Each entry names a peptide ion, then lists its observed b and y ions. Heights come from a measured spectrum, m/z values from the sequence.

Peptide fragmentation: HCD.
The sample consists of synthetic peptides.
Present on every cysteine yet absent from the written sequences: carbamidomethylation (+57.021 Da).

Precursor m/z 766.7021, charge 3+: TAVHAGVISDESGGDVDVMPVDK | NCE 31
147.113 6 y1+
173.092 5 b2+
262.140 23 y2+
361.208 5 y3+
375.219 2 b8++
409.219 9 b4+
458.261 100 y4+
476.248 8 b10++
480.257 12 b5+
537.278 14 b6+
566.271 2 y11++
584.286 3 b12++
589.301 27 y5+
636.346 44 b7+
641.307 2 b14++
688.370 12 y6+
698.821 5 b15++
749.430 30 b8+
803.397 36 y7+
836.462 9 b9+
902.465 12 y8+
951.489 19 b10+
1017.492 5 y9+
1074.514 7 y10+
1080.532 17 b11+
1131.535 11 y11+
1167.564 6 b12+
1218.567 7 y12+
1224.585 5 b13+

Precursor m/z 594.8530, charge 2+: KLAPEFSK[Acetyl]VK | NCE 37
147.113 32 y1+
242.186 16 b2+
246.181 3 y2+
313.223 24 b3+
416.287 13 y3+
438.745 24 y7++
474.263 4 y8++
503.319 24 y4+
650.387 29 y5+
773.419 9 b7+
779.430 11 y6+
876.483 100 y7+
943.525 4 b8+
947.520 71 y8+
1060.604 22 y9+

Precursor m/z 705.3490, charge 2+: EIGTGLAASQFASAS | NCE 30
106.050 34 y1+
177.087 100 y2+
243.134 41 b2+
264.119 34 y3+
300.155 11 b3+
335.156 12 y4+
401.203 8 b4+
458.225 25 b5+
482.225 16 y5+
571.309 42 b6+
642.346 41 b7+
697.315 9 y7+
713.383 56 b8+
800.415 16 b9+
839.389 11 y9+
928.473 100 b10+
1075.542 91 b11+

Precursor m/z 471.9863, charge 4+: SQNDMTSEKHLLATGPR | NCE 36
175.119 15 y1+
215.624 2 y4++
216.098 30 b2+
272.172 11 y2+
329.193 28 y3+
430.241 53 y4+
432.756 18 y8++
445.168 10 b4+
496.804 6 y9++
501.278 100 y5+
561.325 3 y10++
604.841 10 y11++
614.362 73 y6+
655.365 26 y12++
720.885 8 y13++
727.446 51 y7+
778.398 5 y14++
864.505 46 y8+
992.600 3 y9+

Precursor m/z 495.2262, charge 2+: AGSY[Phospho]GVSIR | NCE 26
129.066 12 b2+
175.119 12 y1+
216.098 9 b3+
288.203 7 y2+
375.235 49 y3+
431.197 100 y7++
459.128 4 b4+
459.708 78 y8++
474.303 11 y4+
531.325 53 y5+
615.217 2 b6+
774.355 31 y6+
861.387 19 y7+
918.408 9 y8+

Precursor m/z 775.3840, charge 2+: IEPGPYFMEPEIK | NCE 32
147.113 20 y1+
243.134 24 b2+
260.197 31 y2+
340.187 7 b3+
389.239 2 y3+
397.208 1 b4+
486.292 65 y4+
528.757 2 y8++
577.284 55 y9++
605.794 11 y10++
615.335 15 y5+
654.321 100 y11++
746.375 38 y6+
893.444 57 y7+
1056.507 22 y8+
1064.476 2 b9+
1153.560 19 y9+
1161.529 5 b10+
1210.581 29 y10+
1307.634 25 y11+

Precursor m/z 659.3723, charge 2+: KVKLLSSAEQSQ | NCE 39
147.076 100 y1+
228.171 15 b2+
234.108 81 y2+
356.266 11 b3+
362.167 5 y3+
414.271 1 b8++
469.350 11 b4+
478.792 3 b9++
582.434 11 b5+
669.466 6 b6+
756.498 5 b7+
827.535 8 b8+
956.578 10 b9+
1084.636 4 b10+
1171.668 2 b11+

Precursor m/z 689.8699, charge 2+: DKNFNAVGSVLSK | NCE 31
147.113 11 y1+
234.145 35 y2+
244.129 4 b2+
347.229 26 y3+
358.172 33 b3+
446.297 10 y4+
505.241 33 b4+
533.329 10 y5+
590.351 68 y6+
619.283 6 b5+
632.356 14 y12++
689.419 53 y7+
760.456 37 y8+
789.389 14 b7+
846.410 2 b8+
874.499 62 y9+
933.442 2 b9+
1021.568 100 y10+
1032.511 6 b10+
1145.595 4 b11+

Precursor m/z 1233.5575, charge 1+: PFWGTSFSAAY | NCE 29
245.128 100 b2+
431.208 64 b3+
488.229 77 b4+
589.277 49 b5+
645.288 10 y6+
676.309 39 b6+
746.336 24 y7+
803.357 30 y8+
823.377 32 b7+
910.409 39 b8+
981.446 36 b9+
989.436 54 y9+
1052.484 59 b10+